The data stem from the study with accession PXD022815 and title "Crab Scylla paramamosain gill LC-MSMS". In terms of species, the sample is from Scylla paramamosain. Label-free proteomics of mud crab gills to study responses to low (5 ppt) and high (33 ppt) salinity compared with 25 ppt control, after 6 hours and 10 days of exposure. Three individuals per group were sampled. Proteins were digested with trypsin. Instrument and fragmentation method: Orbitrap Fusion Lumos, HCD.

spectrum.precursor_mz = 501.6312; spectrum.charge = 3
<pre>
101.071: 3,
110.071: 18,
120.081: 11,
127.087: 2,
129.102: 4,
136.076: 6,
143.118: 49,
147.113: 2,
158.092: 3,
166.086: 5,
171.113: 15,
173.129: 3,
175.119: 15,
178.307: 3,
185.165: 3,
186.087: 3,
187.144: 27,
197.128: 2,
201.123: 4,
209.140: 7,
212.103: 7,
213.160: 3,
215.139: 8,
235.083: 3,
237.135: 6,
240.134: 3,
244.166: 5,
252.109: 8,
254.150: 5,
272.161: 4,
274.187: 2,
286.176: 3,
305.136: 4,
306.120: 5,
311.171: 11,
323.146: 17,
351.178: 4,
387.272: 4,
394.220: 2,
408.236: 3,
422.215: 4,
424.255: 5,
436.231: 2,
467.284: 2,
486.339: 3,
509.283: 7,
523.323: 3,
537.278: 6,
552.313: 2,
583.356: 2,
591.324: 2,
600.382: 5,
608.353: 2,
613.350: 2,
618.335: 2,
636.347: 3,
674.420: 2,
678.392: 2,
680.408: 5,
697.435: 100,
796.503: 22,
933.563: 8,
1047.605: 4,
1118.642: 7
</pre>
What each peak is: 175.12 [y1]; 274.19 [y2]; 387.27 [y3]; 486.34 [y4]; 600.38 [y5]; 697.44 [y6]; 796.50 [y7]; 933.56 [y8]; 467.28 [y8^2+]; 1047.61 [y9]; 1118.64 [y10]; 171.11 [b2]; 272.16 [b3]; 509.28 [b10^2+]; 158.09 [y1-17]; 583.36 [y5-17]; 680.41 [y6-17]; 254.15 [b3-18]; 552.31 [b6-18]; 143.12 [a2]; 244.17 [a3]; 173.13 [int. VT-28]; 185.17 [int. VL-28]; 186.09 [int. AN]; 187.14 [int. TI-28]; 197.13 [int. VP]; 201.12 [int. VT]; 209.14 [int. HV-28]; 212.10 [int. PN]; 213.16 [int. VL]; 215.14 [int. TI]; 237.14 [int. HV]; 252.11 [int. NH]; 286.18 [int. TIA]; 311.17 [int. VPN]; 323.15 [int. ANH]; 351.18 [int. NHV]; 422.22 [int. ANHV]; 424.26 [int. PNVL]; 436.23 [int. IANH]; 523.32 [int. PNVLV]; 110.07 [imm H]
Candidate peptides:
1. AVTIANHVPNVLVR, very high, 99%
PTMs: none | Precursor error: -0.7 ppm | Intensity explained: 84% | Backbone bonds with an ion: 12 of 13 | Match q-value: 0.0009 | Species: Scylla paramamosain